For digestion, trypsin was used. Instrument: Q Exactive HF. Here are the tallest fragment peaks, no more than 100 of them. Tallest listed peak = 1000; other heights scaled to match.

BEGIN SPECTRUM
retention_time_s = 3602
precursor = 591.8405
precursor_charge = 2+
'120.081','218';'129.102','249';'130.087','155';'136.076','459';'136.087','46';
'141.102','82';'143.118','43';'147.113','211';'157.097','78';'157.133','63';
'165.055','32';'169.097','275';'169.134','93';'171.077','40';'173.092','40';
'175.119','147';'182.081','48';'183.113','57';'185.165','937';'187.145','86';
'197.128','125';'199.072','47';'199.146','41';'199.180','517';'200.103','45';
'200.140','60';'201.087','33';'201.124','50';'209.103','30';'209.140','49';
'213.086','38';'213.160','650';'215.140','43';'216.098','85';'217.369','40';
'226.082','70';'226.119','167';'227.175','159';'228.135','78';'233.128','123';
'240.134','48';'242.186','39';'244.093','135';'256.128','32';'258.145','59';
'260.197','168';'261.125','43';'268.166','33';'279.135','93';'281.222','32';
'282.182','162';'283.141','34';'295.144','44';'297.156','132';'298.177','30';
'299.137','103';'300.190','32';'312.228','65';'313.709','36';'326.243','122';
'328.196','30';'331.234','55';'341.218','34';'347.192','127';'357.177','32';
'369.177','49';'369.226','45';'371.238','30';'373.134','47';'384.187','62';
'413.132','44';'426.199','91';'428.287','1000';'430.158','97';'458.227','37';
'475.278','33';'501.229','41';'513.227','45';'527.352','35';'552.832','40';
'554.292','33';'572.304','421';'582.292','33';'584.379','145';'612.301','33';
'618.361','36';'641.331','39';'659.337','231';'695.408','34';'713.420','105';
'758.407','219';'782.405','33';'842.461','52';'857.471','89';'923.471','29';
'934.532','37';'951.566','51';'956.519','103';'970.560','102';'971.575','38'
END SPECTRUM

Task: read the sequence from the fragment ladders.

Given a precursor m/z of 591.8405 and a charge of 2+, the neutral mass equals 1181.666 Da.

y ladder, read from the C-terminal end, beginning with water plus a proton (19.018):
y1 147.113: +128.095 = K
y2 260.197: +113.084 = L/I
y3 331.234: +71.037 = A
y4 428.287: +97.053 = P
y5 527.352: +99.065 = V
y6 584.379: +57.027 = G
y7 713.420: +129.041 = E
y8 842.461: +129.041 = E
MH+ exceeds the last y ion by 340.21, corresponding to an open gap

b series, N-terminal end first, starting from the mass of a proton (1.007):
b2 227.175: +226.168 = tentatively L/I + L/I
b3 341.218: +114.043 = N

The steps fix [226.168]NEEGVPALK, where a mass stands for residues that they leave open. Read L as L or I.

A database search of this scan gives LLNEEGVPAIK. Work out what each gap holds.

226.168 = LL (calculated 226.168)
The whole peptide comes to 1181.666 Da, against 1181.666 measured.

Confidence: 99%
Peaks accounted for: 147.11 -> y1 +K, 260.20 -> y2 +I, 331.23 -> y3 +A, 428.29 -> y4 +P, 527.35 -> y5 +V, 584.38 -> y6 +G, 713.42 -> y7 +E, 842.46 -> y8 +E, 227.18 -> b2 +LL, 341.22 -> b3 +N, 129.10 -> y1-H2O, 130.09 -> y1-NH3, 242.19 -> y2-H2O, 695.41 -> y7-H2O, 199.18 -> a2, 268.17 -> int VPA, 282.18 -> int PAI, 357.18 -> int LNE, 373.13 -> int NEE, 430.16 -> int NEEG
Likely interfering peptide: IVLVVSPQAEK (2+), giving 213.16 -> b2, 326.24 -> b3, 347.19 -> y3, 572.30 -> y5, 659.34 -> y6, 758.41 -> y7, 857.47 -> y8, 970.56 -> y9